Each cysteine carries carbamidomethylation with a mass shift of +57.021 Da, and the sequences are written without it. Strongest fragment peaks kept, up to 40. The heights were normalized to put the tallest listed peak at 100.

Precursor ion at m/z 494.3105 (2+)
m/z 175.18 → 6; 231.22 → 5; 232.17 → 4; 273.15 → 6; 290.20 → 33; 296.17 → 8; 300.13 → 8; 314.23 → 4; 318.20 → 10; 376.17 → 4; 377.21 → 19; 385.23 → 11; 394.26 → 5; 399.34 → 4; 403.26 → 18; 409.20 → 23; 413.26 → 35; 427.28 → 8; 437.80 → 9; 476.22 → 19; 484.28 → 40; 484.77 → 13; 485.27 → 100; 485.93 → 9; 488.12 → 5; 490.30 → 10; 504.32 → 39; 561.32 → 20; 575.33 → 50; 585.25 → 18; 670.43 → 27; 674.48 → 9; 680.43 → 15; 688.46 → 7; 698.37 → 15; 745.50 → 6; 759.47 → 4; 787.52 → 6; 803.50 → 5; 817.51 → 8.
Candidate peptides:
- LSLLATTLR, 0.95
PTMs: none | Chemical formula: C44H82N12O13 | Error: -6.1 ppm | Intensity explained: 33% | Backbone bonds with an ion: 6 of 8 | Protein match: Enoyl reductase (ER) domain-containing protein (AB1Y20_013271, A0AB34IK65) | Position in protein: 295-303 | Precursor neutral mass: 986.606 Da | Order taken from the database: T6-L8
Ions assigned: 485.27 = p-H2O^2, 409.20 = b_4-H2O, 561.32 = y_5, 490.30 = y_4, 437.80 = y_8^2, 674.48 = y_6, 427.28 = b_4, 296.17 = b_3-H2O, 787.52 = y_7, 175.18 = y_1, 394.26 = y_7^2, 314.23 = b_3, 399.34 = a_4

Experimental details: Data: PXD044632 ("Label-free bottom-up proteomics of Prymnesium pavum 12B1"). This one is from Prymnesium parvum. Sample conditions: strain: 12B1; material: lyophilized cell pellet; extract: tryptic peptides (urea/SDS lysate). Enzymatic digestion was performed using trypsin. Mass spectrometer: Orbitrap Fusion. Fragmentation method: CID. Fragment tolerance: 0.5 m/z.